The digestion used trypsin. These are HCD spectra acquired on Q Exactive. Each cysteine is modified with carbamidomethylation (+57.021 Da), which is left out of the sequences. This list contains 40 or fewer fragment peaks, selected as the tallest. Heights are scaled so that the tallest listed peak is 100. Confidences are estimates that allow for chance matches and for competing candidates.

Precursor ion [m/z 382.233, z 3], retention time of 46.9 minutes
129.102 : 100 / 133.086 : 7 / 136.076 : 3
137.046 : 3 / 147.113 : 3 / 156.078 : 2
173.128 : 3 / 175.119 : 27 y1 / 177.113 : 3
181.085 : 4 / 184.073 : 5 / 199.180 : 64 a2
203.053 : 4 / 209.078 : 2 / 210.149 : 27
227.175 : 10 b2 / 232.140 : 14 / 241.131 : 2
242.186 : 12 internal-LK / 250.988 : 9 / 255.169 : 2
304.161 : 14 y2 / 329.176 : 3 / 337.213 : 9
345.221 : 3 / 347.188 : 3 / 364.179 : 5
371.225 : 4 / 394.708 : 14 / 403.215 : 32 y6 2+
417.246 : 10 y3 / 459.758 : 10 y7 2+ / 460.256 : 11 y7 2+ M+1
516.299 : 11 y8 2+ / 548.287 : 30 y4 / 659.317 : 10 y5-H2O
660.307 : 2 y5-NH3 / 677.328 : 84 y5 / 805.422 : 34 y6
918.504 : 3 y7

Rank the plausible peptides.
LLLKEMLER (0.99)

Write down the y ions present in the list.
y1, y2, y3, y4, y5, y6, y7 and y8.

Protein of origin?
Filensin (BFSP1, Q12934), residues 135 to 143.

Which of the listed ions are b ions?
b2.